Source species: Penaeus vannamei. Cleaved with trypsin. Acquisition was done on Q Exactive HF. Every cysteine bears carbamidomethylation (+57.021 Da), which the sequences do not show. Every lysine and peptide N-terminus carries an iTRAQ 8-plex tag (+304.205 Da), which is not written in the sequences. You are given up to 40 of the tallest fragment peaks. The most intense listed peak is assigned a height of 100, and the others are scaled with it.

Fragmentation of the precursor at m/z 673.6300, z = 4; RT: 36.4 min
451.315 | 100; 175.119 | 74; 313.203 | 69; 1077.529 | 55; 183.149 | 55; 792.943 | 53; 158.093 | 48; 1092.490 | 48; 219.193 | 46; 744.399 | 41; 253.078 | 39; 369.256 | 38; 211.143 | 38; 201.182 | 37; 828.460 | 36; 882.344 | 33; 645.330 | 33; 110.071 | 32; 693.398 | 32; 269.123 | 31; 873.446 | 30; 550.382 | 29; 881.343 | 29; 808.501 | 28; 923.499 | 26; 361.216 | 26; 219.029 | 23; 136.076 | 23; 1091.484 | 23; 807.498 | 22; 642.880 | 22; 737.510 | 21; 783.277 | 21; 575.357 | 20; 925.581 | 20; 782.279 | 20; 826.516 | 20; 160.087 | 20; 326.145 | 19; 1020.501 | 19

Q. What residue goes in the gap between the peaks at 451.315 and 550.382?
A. The residue mass of valine (V) is 99.068, which matches the gap of 99.067.

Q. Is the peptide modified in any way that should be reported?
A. No.

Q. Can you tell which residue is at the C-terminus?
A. The residue is lysine (K).

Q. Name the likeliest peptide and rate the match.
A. KPYSEATAQAIDEEVK (99%)

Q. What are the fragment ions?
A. 136.076 (imm Y), 369.256 (b1²⁺), 451.315 (y1), 550.382 (y2), 642.880 (b6²⁺), 693.398 (b7²⁺), 737.510 (b1), 792.943 (b9²⁺), 828.460 (b10²⁺), 923.499 (y5)

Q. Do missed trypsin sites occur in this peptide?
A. There are none.

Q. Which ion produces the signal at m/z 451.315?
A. That peak, m/z 451.315, is y1: the last residue (K), charge 1+.